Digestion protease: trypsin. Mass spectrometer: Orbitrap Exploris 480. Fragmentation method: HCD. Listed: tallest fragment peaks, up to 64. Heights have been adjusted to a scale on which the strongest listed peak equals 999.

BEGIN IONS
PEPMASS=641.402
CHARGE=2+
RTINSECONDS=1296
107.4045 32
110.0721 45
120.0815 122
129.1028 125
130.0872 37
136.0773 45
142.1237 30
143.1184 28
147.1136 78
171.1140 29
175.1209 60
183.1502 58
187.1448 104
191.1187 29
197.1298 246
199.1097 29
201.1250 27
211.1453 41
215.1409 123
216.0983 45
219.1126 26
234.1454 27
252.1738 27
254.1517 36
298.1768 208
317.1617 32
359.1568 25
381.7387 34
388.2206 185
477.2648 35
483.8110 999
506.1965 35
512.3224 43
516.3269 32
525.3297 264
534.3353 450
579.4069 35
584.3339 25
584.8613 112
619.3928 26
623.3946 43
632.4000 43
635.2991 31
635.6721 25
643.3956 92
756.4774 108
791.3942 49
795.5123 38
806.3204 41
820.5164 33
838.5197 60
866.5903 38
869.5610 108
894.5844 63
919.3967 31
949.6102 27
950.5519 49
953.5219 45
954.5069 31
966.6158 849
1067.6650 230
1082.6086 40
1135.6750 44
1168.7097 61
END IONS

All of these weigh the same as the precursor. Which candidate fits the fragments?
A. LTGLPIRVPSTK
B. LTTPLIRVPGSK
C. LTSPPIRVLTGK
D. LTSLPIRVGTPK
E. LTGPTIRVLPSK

Candidate B.

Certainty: 99%
What each peak is: 129.1028 y_1-H2O+ | 130.0872 y_1-NH3+ | 147.1136 y_1+ | 171.1140 internal TP-CO | 183.1502 internal PL-CO | 187.1448 a_2+ | 197.1298 b_2-H2O+ | 199.1097 internal TP | 211.1453 internal PL | 215.1409 b_2+ | 234.1454 y_2+ | 254.1517 internal VPG | 298.1768 b_3-H2O+ | 388.2206 y_4+ | 483.8110 y_9++ | 525.3297 y_10-H2O++ | 534.3353 y_10++ | 584.8613 y_11++ | 632.4000 precursor-H2O++ | 643.3956 y_6+ | 756.4774 y_7+ | 795.5123 b_7+ | 866.5903 a_8+ | 869.5610 y_8+ | 894.5844 b_8+ | 966.6158 y_9+ | 1067.6650 y_10+ | 1168.7097 y_11+